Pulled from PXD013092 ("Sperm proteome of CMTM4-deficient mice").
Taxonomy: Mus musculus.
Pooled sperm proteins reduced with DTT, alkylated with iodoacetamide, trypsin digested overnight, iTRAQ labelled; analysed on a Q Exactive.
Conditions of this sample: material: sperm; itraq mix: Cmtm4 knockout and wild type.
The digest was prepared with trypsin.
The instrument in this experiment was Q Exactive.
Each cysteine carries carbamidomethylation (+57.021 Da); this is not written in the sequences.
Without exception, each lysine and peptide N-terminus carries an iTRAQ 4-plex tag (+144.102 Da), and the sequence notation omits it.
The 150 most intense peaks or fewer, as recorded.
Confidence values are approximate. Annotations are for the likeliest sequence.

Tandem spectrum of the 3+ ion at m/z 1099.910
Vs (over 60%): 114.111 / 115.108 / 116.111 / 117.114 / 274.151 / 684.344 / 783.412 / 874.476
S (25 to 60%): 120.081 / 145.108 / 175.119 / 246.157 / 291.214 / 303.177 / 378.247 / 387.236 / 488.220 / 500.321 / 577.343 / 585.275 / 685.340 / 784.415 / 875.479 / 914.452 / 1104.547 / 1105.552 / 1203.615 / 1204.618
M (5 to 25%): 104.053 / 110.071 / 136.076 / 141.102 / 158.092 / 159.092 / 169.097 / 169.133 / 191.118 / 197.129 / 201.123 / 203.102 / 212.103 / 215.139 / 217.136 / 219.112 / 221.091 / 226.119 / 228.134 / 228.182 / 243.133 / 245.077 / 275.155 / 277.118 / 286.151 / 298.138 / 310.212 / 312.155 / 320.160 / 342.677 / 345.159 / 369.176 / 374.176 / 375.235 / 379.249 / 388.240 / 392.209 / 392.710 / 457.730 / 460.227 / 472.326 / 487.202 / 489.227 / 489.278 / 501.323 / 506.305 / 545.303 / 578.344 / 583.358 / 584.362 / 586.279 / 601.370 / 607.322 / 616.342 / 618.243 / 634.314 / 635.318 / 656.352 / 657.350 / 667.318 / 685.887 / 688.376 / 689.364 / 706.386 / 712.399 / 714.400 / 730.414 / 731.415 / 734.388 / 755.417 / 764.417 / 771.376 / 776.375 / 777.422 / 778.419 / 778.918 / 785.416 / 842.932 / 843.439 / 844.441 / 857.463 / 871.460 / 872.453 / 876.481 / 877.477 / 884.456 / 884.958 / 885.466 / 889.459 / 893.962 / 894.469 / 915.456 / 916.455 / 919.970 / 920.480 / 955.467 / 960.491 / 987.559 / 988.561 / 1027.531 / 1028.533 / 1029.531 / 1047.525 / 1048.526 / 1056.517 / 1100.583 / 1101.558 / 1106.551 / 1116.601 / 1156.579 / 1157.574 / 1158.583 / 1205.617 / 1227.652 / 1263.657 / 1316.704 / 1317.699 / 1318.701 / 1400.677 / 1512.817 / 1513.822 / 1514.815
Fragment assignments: 114.111 tag reporter, 115.108 tag reporter, 116.111 tag reporter, 117.114 tag reporter, 120.081 imm. F, 136.076 imm. Y, 145.108 intact tag, 158.092 y1-NH3, 175.119 y1, 246.157 a1, 274.151 b1, 275.155 b1 isotope, 286.151 y2-NH3, 303.177 y2, 310.212 internal-PVI, 345.159 internal-ALC, 387.236 b2, 388.240 b2 isotope, 472.326 a3, 500.321 b3, 501.323 b3 isotope, 545.303 y4, 583.358 b4-H2O, 584.362 b4-H2O isotope, 601.370 b4, 616.342 y5, 712.399 b5-H2O, 730.414 b5, 731.415 b5 isotope, 776.375 y6, 778.419 b11^2+, 778.918 b11^2+ isotope, 842.932 b12^2+, 843.439 b12^2+ isotope, 871.460 y7-H2O, 884.456 b13-H2O^2+, 884.958 b13-NH3^2+, 885.466 b13-NH3^2+ isotope, 889.459 y7, 960.491 y8, 1047.525 y9, 1048.526 y9 isotope, 1104.547 y10, 1105.552 y10 isotope, 1106.551 y10 2nd isotope, 1203.615 y11, 1204.618 y11 isotope, 1205.617 y11 2nd isotope, 1316.704 y12, 1317.699 y12 isotope, 1318.701 y12 2nd isotope, 1512.817 y14, 1513.822 y14 isotope, 1514.815 y14 2nd isotope
Possible identities: {"ELLTEFGYKGEETPVIVGSALCALEQR": "99%"}
PTMs: only the fixed ones
Theoretical neutral mass: 3296.7206 Da
Bonds covered: 19 of 26
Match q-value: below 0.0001
Taxon: Mus musculus
Neutral mass: 3296.708 Da
Order not fixed by the main ion series: F6-E11, P14-V15, L24-E25